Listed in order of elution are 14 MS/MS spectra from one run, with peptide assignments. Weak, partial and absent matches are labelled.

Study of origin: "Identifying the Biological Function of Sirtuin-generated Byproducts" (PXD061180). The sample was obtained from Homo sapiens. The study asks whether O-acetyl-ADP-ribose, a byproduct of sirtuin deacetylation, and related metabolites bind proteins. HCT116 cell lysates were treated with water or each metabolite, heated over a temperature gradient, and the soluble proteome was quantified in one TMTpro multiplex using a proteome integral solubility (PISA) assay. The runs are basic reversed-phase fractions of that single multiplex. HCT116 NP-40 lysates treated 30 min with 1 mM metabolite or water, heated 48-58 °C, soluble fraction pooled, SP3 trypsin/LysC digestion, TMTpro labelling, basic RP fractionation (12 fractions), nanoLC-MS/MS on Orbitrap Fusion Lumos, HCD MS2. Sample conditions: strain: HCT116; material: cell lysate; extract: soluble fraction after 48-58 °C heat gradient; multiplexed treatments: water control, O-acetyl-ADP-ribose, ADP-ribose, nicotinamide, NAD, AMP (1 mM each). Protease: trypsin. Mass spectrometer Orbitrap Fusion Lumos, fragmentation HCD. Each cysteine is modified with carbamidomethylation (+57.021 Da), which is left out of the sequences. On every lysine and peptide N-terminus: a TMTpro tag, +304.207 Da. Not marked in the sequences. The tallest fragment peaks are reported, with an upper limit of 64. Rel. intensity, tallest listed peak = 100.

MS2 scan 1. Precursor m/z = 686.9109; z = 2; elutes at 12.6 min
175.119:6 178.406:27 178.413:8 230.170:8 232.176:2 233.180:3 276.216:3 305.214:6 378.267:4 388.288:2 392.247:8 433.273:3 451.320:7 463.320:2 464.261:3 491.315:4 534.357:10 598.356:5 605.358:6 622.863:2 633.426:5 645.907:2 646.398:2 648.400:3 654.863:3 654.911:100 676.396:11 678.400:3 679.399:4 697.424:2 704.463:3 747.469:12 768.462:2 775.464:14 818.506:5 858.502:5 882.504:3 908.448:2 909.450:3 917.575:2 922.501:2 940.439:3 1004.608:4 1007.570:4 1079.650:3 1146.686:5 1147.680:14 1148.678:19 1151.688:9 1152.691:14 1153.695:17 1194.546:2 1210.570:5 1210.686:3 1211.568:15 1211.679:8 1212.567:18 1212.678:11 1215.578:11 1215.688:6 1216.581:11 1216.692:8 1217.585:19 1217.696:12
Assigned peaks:
y1 +K 451.320
y2 +M[Oxidation] 598.356
y3 +V 697.424
y4 +A 768.462
y5 +N 882.504
b1 +S 392.247
b2 +V 491.315
b3 +N 605.358
b4 +A 676.396
b5 +V 775.464
b6 +M[Oxidation] 922.501
y2-CH4SO 534.357
y3-CH4SO 633.426
y4-CH4SO 704.463
y5-CH4SO 818.506
y6-CH4SO 917.575
b6-CH4SO 858.502
a2 463.320
a4 648.400
a5 747.469
prec-CH4SO(2+) 654.911
prec-NH3(2+) 678.400
intact tag 305.214
Putative IDs: {"SVNAVM[Oxidation]K": "fairly confident, 90%"}
Cleavages seen: 6 of 6
From protein: T-complex protein 1 subunit delta (CCT4, P50991)
Organism: Homo sapiens
Neutral mass: 1371.807 Da
Residues whose order the peaks leave open: none

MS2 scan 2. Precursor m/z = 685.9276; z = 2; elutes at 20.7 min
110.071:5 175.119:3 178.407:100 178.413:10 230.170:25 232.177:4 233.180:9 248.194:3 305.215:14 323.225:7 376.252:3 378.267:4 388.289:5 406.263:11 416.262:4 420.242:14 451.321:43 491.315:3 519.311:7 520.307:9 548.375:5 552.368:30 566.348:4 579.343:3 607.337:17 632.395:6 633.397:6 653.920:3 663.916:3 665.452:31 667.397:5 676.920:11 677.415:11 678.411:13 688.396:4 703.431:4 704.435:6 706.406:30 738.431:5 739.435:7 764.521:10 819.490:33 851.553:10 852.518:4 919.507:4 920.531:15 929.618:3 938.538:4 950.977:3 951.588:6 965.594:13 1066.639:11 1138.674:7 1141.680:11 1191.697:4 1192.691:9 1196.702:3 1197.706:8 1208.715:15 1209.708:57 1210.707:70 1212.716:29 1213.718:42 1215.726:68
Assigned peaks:
y1 +K 451.321
y2 +T 552.368
y3 +L 665.452
y4 +V 764.521
y5 +S 851.553
y6 +N 965.594
b1 +T 406.263
b2 +N 520.307
b3 +S 607.337
b4 +V 706.406
b5 +L 819.490
b6 +T 920.531
b4-H2O 688.396
a1 378.267
a3 579.343
a4 678.411
prec-H2O(2+) 676.920
prec-NH3(2+) 677.415
intact tag 305.215
Putative IDs: {"TNSVLTK": "confident, 99%"}
Cleavages seen: 6 of 6
From protein: Nucleosome assembly protein 1-like 4 (NAP1L4, Q99733)
Organism: Homo sapiens
Neutral mass: 1369.841 Da
Residues whose order the peaks leave open: none

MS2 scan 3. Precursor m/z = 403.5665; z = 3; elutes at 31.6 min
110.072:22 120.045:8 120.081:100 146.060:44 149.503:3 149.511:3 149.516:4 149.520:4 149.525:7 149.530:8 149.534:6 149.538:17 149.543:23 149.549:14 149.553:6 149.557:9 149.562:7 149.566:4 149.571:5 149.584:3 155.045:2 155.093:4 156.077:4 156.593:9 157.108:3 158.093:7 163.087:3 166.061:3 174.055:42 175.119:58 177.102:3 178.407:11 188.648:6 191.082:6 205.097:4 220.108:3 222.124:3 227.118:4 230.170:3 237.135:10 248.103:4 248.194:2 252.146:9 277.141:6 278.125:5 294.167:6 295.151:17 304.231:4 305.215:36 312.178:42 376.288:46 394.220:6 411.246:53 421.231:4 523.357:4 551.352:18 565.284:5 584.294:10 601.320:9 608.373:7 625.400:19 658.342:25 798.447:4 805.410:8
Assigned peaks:
y1 +R 175.119
y2 +H 312.178
y2(2+) 156.593
y3 +V 411.246
y4 +W[Trp->Kynurenin] 601.320
y5 +G 658.342
y6 +F 805.410
b2 +VF 551.352
b3 +G 608.373
b4 +W[Trp->Kynurenin] 798.447
y1-H2O 157.108
y1-NH3 158.093
y2-H2O 294.167
y2-NH3 295.151
y3-NH3 394.220
y4-NH3 584.294
a1 376.288
a2 523.357
internal FG-CO 177.102
internal FG 205.097
internal GW[Trp->Kynurenin]-CO 220.108
internal VH 237.135
internal GW[Trp->Kynurenin] 248.103
imm. H 110.072
imm. F 120.081
intact tag 305.215
Putative IDs: {"VFGW[Trp->Kynurenin]VHR": "fairly confident, 90%"}
Cleavages seen: 6 of 6
From protein: Asparagine--tRNA ligase, cytoplasmic (NARS1, O43776)
Organism: Homo sapiens
Neutral mass: 1207.678 Da
Residues whose order the peaks leave open: none

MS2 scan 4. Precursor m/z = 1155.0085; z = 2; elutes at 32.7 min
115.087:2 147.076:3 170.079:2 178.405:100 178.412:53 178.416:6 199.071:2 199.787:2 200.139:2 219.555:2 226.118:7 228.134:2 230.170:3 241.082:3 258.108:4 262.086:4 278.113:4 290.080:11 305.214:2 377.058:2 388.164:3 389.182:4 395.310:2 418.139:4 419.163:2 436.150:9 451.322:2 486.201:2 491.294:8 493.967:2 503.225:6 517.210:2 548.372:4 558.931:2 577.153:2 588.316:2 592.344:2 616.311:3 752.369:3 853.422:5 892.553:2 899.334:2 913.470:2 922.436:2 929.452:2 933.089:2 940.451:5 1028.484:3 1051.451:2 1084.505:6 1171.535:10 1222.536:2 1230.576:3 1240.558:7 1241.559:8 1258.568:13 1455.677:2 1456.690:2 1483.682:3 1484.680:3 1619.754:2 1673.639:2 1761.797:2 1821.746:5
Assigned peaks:
y1 +Q 147.076
y3 +CE 436.150
y8 1051.451
b1 +W 491.294
b2 +T 592.344
b3 +C 752.369
b4 +T 853.422
b5 +S 940.451
b7 +SG 1084.505
b8 +S 1171.535
b9 +S 1258.568
b11 +PQ 1483.682
y2-H2O 258.108
y3-H2O 418.139
b5-H2O 922.436
b9-H2O 1240.558
a9 1230.576
a11 1455.677
internal NIC 388.164
internal PQY 389.182
internal PQYN 503.225
internal NICE 517.210
internal PQYNI 616.311
intact tag 305.214
b9-H2O isotope 1241.559
a11 isotope 1456.690
b11 isotope 1484.680
Putative IDs: {"WTCTSSGSSPQYNICEQ": "confident, 99%"}
Cleavages seen: 11 of 16
From protein: Cytoplasmic FMR1-interacting protein 1 (CYFIP1, Q7L576)
Organism: Homo sapiens
Neutral mass: 2308.002 Da
Residues whose order the peaks leave open: S6-G7, P10-Q11, Y12-I14, C15-E16

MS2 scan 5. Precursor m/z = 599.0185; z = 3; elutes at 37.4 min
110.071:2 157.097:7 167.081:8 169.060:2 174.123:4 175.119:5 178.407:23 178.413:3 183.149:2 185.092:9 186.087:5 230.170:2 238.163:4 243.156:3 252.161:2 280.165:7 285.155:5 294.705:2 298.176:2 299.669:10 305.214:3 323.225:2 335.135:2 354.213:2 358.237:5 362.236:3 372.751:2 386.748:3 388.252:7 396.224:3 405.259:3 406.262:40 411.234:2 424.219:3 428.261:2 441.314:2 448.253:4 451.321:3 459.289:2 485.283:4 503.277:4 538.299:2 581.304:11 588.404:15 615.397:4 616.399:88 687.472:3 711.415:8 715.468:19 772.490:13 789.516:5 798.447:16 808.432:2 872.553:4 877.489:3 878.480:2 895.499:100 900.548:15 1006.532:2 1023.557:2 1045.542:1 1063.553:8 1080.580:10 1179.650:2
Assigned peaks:
y1 +R 175.119
y4 +GPV 428.261
y5 +G 485.283
y6(2+) +P[Oxidation] 299.669
y7 +I 711.415
y8 +S 798.447
y9 +P 895.499
y9(2+) 448.253
y10 +Q 1023.557
y11 +G 1080.580
y12 +V 1179.650
b1 +T 406.262
b3 +PI 616.399
b4 +V 715.468
b5 +G 772.490
b6 +Q 900.548
y3-NH3 354.213
y4-NH3 411.234
y6-NH3 581.304
y9-H2O 877.489
y9-NH3 878.480
y10-NH3 1006.532
y10-H2O(2+) 503.277
y11-NH3 1063.553
a3 588.404
a4 687.472
a6 872.553
internal VG 157.097
internal PS-H2O 167.081
internal PS 185.092
internal GQ 186.087
internal PSI-H2O 280.165
internal VGQ 285.155
internal PSI 298.176
internal P[Oxidation]GGPV 424.219
intact tag 305.214
Putative IDs: {"TPIVGQPSIP[Oxidation]GGPVR": "fairly confident, 90%"}
Cleavages seen: 11 of 14
From protein: Alpha-2-HS-glycoprotein (AHSG, P12763)
Organism: Bos taurus
Neutral mass: 1794.034 Da
Residues whose order the peaks leave open: P2-I3, G12-V14

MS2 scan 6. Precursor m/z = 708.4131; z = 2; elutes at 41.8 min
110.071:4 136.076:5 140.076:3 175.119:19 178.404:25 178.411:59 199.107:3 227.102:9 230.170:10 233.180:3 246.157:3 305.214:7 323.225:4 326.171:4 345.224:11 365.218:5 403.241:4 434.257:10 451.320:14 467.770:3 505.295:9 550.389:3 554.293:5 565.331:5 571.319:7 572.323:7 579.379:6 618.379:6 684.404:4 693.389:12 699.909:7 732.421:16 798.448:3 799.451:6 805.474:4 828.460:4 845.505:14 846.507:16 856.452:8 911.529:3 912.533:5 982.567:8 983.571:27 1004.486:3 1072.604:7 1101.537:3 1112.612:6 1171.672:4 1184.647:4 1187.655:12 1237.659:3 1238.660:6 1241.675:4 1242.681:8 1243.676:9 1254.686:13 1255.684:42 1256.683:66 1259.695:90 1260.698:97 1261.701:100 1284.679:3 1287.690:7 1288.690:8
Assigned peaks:
y1 +R 175.119
y2 +A 246.157
y3 +V 345.224
y5 +PE 571.319
y6 +L 684.404
y7 +N 798.448
y8 +L 911.529
y9 +A 982.567
b1 +E 434.257
b2 +A 505.295
b3 +L 618.379
b4 +N 732.421
b5 +L 845.505
y5-NH3 554.293
intact tag 305.214
b5 isotope 846.507
Putative IDs: {"EALNLPEVAR": "fairly confident, 90%"}
Cleavages seen: 8 of 9
From protein: UDP-glucose 6-dehydrogenase (UGDH, O60701)
Organism: Homo sapiens
Neutral mass: 1414.812 Da
Residues whose order the peaks leave open: P6-E7

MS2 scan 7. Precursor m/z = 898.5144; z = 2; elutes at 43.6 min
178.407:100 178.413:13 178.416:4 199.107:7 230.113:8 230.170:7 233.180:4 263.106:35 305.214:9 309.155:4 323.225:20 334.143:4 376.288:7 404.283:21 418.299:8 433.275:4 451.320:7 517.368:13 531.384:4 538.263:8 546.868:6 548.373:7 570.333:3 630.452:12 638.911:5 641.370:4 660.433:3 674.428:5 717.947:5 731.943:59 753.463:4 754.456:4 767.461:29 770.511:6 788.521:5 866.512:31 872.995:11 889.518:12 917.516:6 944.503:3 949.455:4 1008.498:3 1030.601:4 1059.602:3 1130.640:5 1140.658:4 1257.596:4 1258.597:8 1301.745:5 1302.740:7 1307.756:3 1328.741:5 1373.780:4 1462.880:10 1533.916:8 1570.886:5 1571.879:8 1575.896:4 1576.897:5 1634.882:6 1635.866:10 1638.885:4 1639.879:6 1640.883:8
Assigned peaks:
y1 +K 451.320
b1 +Q 433.275
b2 +H 570.333
b3 +A 641.370
b4 +L 754.456
b5 +Y 917.516
b6 +I 1030.601
prec-H2O(2+) 889.518
intact tag 305.214
Putative IDs: {"QHALYIWEK": "leaning, 75%"}
Neutral mass: 1795.014 Da

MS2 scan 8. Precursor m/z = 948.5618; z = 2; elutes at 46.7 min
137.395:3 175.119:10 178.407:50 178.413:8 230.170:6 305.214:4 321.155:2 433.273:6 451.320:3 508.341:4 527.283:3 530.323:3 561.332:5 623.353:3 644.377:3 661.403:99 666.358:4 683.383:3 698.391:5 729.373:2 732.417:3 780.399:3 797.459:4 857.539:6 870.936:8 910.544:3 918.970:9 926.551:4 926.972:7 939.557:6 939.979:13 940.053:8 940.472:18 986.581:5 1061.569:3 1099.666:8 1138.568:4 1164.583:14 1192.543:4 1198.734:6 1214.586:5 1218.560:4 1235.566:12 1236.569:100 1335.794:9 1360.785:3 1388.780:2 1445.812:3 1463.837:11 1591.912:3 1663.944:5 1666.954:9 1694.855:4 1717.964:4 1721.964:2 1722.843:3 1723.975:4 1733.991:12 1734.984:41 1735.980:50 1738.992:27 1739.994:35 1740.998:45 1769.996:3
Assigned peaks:
y1 +K 451.320
y2 +G 508.341
y6 986.581
y7 +I 1099.666
y8 +V 1198.734
y9 +H 1335.794
b1 +Q 433.273
b2 +Q 561.332
b3 +H 698.391
b4 +V 797.459
b5 +I 910.544
b6 +E[Cation:Na] 1061.569
b9 +TLI 1388.780
b10 +G 1445.812
a9 1360.785
prec-H2O(2+) 939.557
prec-NH3(2+) 940.053
intact tag 305.214
Putative IDs: {"QQHVIETLIGK + a sodium ion in place of a proton (+21.982 Da) (site open)": "tentative, 40%"}
Neutral mass: 1895.109 Da

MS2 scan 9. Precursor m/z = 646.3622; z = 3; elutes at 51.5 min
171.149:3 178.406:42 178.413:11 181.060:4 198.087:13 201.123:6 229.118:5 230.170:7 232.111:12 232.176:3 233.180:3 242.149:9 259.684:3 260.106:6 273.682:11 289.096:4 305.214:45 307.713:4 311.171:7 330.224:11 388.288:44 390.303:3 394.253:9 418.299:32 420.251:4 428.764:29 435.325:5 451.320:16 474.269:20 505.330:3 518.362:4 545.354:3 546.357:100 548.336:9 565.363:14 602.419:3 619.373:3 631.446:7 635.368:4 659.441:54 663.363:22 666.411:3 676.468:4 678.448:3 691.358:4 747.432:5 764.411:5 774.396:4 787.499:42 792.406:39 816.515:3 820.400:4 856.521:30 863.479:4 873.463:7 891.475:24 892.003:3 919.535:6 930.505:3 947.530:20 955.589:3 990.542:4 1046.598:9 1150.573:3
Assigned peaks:
y1 +K 451.320
y2 +D[Dehydrated] 548.336
y3 +D 663.363
y4 +E 792.406
y5 +V 891.475
y6 +V 990.542
y7 +C 1150.573
b1 +L 418.299
b2 +Q 546.357
b3 +I 659.441
b4 +Q 787.499
b5 +C 947.530
b6 +V 1046.598
y4-H2O 774.396
y5-H2O 873.463
b5-NH3 930.505
a1 390.303
a2 518.362
a3 631.446
a5 919.535
internal VE-CO 201.123
internal VE 229.118
internal CV-CO 232.111
internal QI 242.149
internal CV 260.106
internal QC 289.096
intact tag 305.214
Putative IDs: {"LQIQCVVEDD[Dehydrated]K": "leaning, 70%", "LQIQCVVED[Dehydrated]DK": "doubtful, 20%"}
These differ only in where the modification sits.
Neutral mass: 1936.065 Da

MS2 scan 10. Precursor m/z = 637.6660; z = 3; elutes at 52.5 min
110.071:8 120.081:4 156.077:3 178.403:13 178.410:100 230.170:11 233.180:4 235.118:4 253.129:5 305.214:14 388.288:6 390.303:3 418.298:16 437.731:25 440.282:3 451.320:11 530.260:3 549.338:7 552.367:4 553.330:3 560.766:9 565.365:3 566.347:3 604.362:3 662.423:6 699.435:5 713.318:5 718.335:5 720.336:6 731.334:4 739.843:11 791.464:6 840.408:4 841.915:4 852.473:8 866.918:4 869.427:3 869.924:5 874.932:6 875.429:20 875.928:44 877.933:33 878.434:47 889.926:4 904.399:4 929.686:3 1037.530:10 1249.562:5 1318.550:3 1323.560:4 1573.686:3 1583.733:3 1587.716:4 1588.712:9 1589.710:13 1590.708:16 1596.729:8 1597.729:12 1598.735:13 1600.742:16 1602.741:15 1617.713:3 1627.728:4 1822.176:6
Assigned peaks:
y1 +K 451.320
y2 +N 565.365
y5(2+) +GTE[Cation:Na] 437.731
y7(2+) +MD 560.766
y8 +E 1249.562
b1 +L 418.298
b2 +M 549.338
b3 +I 662.423
b4 +E 791.464
b6 +MD 1037.530
a1 390.303
intact tag 305.214
Putative IDs: {"LMIEMDGTENK, carrying a sodium ion in place of a proton (+21.982 Da) at an undetermined site": "fairly confident, 90%"}
From protein: Alpha-enolase (ENO1, P06733)
Organism: Homo sapiens
Neutral mass: 1909.976 Da

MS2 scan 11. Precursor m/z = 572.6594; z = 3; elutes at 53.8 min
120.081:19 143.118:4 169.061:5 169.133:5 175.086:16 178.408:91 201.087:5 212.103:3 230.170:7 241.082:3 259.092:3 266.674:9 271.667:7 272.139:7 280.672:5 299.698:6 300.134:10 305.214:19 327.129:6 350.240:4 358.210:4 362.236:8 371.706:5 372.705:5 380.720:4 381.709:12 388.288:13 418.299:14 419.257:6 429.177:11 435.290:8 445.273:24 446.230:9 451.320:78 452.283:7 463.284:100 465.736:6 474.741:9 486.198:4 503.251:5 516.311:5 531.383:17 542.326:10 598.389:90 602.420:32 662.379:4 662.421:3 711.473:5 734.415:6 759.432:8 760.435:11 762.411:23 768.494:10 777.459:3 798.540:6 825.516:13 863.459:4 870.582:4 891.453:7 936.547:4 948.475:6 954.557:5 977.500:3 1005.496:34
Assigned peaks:
y1 +K 451.320
y2 +F 598.389
y2(2+) 299.698
y3 +L 711.473
y4 +G 768.494
y5 +G 825.516
y6 +E 954.557
b1 +G 362.236
b2 +T 463.284
b4 +PW[Oxidation] 762.411
b5 +E 891.453
b6 +G 948.475
b7 +G 1005.496
y6-H2O 936.547
b2-H2O 445.273
b3-H2O 542.326
a2 435.290
a4 734.415
a5 863.459
a7 977.500
internal PW[Oxidation]-CO 272.139
internal PW[Oxidation] 300.134
internal PW[Oxidation]E 429.177
internal PW[Oxidation]EG 486.198
imm. F 120.081
intact tag 305.214
Putative IDs: {"GTPW[Oxidation]EGGLFK": "leaning, 75%"}
Neutral mass: 1714.956 Da

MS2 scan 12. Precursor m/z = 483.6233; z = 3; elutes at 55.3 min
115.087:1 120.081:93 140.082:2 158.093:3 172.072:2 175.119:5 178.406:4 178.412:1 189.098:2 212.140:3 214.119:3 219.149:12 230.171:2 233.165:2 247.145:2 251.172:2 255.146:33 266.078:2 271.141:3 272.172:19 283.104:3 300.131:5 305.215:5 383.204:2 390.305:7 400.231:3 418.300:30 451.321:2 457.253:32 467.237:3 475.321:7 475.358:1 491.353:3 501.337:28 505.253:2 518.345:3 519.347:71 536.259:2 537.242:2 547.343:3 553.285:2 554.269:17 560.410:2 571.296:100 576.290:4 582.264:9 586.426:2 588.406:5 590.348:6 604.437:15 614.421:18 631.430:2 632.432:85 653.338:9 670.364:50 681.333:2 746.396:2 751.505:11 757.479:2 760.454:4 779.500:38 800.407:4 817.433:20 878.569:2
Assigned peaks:
y1 +R 175.119
y2 +P 272.172
y3 +Q 400.231
y4 +G 457.253
y5 +N 571.296
y6 +V 670.364
y7 +F 817.433
b1 +L 418.300
b2 +T 519.347
b3 +L 632.432
b4 +F 779.500
b5 +V 878.569
y1-NH3 158.093
y2-NH3 255.146
y3-NH3 383.204
y5-NH3 554.269
y6-NH3 653.338
y7-NH3 800.407
b2-H2O 501.337
b3-H2O 614.421
a1 390.305
a2 491.353
a3 604.437
a4 751.505
internal NG 172.072
internal VN 214.119
internal FV-CO 219.149
internal FV 247.145
internal VNG 271.141
internal NGQ 300.131
imm. F 120.081
intact tag 305.215
Putative IDs: {"LTLFVNGQPR": "confident, 99%"}
Cleavages seen: 9 of 9
From protein: Protein TFG (TFG, Q92734)
Organism: Homo sapiens
Neutral mass: 1447.848 Da
Residues whose order the peaks leave open: none

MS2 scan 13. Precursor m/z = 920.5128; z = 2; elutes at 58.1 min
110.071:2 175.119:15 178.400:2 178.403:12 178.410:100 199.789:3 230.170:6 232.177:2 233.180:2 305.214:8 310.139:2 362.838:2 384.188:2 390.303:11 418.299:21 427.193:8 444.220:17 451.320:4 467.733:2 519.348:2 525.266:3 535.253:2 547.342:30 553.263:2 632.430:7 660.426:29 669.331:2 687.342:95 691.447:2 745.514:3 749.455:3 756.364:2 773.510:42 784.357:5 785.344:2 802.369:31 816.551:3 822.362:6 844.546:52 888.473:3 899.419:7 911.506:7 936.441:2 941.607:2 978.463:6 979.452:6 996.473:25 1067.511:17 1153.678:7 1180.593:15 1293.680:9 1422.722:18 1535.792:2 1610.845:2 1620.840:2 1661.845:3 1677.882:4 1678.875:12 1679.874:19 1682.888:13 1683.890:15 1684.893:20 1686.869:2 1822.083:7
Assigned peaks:
y1 +R 175.119
y4 +PGD 444.220
y7 +GSV 687.342
y8 +N[Deamidated] 802.369
y9 +P 899.419
y10 +P 996.473
y11 +A 1067.511
y12 +L 1180.593
y13 +I 1293.680
y14 +E 1422.722
b1 +I 418.299
b2 +E 547.342
b3 +I 660.426
b4 +L 773.510
b5 +A 844.546
b6 +P 941.607
b8 +PN[Deamidated] 1153.678
y4-NH3 427.193
y7-H2O 669.331
y8-H2O 784.357
y8-NH3 785.344
y10-H2O 978.463
y10-NH3 979.452
a1 390.303
a2 519.348
a3 632.430
a4 745.514
a5 816.551
prec-H2O(2+) 911.506
internal PPN[Deamidated] 310.139
internal PPN[Deamidated]GSV 553.263
intact tag 305.214
Putative IDs: {"IEILAPPN[Deamidated]GSVPGDR": "confident, 99%"}
Cleavages seen: 10 of 14
From protein: Aminoacyl tRNA synthase complex-interacting multifunctional protein 1 (AIMP1, Q12904)
Organism: Homo sapiens
Neutral mass: 1839.011 Da
Residues whose order the peaks leave open: G9-V11, P12-D14

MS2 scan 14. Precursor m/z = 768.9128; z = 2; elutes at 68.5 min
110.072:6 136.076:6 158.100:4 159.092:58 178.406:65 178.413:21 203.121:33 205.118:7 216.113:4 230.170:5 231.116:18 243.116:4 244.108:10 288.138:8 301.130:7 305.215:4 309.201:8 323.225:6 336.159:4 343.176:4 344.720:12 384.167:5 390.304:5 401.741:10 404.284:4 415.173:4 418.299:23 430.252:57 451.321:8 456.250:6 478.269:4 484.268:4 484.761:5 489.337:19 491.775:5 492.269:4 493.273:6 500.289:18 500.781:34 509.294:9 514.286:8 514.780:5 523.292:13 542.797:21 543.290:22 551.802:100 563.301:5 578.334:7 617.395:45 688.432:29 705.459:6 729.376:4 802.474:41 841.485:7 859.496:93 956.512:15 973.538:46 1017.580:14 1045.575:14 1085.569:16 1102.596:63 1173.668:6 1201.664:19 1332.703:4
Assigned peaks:
y2 +VS 205.118
y3 +M 336.159
b1 +L 418.299
b2 +A 489.337
b3 +Q 617.395
b4 +A 688.432
b5 +N 802.474
b6 +G 859.496
b7 +W 1045.575
b8 +G 1102.596
b9 +V 1201.664
b10 +M 1332.703
b6-H2O 841.485
b8-NH3 1085.569
a1 390.304
a7 1017.580
a9 1173.668
internal GVM 288.138
internal GWG 301.130
internal WGV 343.176
internal NGWG 415.173
imm. W 159.092
intact tag 305.215
Putative IDs: {"LAQANGWGVMVS": "confident, 99%"}
Cleavages seen: 10 of 11
From protein: Alpha-enolase (ENO1, P06733)
Organism: Homo sapiens
Neutral mass: 1535.811 Da
Residues whose order the peaks leave open: V11-S12